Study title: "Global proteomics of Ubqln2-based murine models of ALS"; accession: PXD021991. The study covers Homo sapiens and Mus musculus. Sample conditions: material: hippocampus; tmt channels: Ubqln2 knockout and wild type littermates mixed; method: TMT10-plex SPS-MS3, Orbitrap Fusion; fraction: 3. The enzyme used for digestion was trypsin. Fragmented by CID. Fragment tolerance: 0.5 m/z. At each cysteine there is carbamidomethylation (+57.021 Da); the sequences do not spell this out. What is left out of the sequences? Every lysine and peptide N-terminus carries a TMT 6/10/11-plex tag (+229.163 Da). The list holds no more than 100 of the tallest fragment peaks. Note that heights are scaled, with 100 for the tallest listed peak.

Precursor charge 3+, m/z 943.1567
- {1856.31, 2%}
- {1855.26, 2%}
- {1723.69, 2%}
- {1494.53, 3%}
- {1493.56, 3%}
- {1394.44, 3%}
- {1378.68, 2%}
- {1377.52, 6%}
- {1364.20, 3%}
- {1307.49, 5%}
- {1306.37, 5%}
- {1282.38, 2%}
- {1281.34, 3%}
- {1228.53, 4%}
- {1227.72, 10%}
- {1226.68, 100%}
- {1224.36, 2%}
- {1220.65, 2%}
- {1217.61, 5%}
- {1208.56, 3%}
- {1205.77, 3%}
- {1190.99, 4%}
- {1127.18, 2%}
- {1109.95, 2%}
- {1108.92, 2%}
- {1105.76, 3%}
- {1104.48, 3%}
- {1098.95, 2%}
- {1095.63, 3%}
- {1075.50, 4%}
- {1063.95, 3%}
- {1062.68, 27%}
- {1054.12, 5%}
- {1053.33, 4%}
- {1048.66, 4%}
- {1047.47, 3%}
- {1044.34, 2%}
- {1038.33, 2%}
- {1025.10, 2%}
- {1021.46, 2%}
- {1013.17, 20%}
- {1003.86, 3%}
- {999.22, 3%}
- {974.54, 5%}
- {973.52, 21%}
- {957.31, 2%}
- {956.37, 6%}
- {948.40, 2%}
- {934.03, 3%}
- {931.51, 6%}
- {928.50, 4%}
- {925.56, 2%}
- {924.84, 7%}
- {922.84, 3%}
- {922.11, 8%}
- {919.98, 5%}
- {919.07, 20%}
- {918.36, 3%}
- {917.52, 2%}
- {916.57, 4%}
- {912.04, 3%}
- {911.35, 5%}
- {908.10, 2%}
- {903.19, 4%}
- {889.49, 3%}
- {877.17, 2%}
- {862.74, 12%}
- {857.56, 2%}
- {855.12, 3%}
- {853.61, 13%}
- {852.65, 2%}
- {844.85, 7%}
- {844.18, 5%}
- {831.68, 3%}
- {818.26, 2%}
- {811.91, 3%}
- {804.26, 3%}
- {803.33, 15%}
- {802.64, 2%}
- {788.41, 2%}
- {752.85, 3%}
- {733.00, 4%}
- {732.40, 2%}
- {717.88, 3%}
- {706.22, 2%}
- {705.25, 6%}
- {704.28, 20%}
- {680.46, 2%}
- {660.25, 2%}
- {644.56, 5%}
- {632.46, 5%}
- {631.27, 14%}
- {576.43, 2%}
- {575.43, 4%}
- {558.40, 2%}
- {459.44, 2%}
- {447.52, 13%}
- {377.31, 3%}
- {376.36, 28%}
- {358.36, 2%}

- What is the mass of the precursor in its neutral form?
  2826.448 Da, where the mass equals 3 times (m/z − 1.00728).

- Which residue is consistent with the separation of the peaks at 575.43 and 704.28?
  It works out to 128.85, which fits glutamate (E) (residue mass 129.04).

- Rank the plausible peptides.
  QTTAPATM[Oxidation]STAASGTTMGLVEQAK (prob. 99%)

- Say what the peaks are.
  376.36 = y1 | 377.31 = y1 isotope | 447.52 = y2 | 575.43 = y3 | 576.43 = y3 isotope | 631.27 = b4 | 632.46 = b4 isotope | 704.28 = y4 | 705.25 = y4 isotope | 803.33 = y5 | 804.26 = y5 isotope | 811.91 = b15^2+ | 853.61 = b16-18^2+ | 862.74 = b16^2+ | 916.57 = y6 | 917.52 = y6 isotope | 919.07 = b17-18^2+ | 973.52 = y7 | 974.54 = y7 isotope | 1013.17 = b19^2+ | 1047.47 = b8 | 1062.68 = b20^2+ | 1104.48 = y8 | 1190.99 = b22^2+ | 1226.68 = b23^2+ | 1377.52 = b12 | 1378.68 = b12 isotope | 1723.69 = b16

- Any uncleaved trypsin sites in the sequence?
  Missed sites: 0.

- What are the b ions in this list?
  b4, b8, b12, b15, b16, b19, b20, b22 and b23.

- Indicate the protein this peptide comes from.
  Calcium/calmodulin-dependent protein kinase type II subunit beta (CAMK2B, Q13554, Homo sapiens), residues 319 to 342; number of other genes with the same peptide: 1.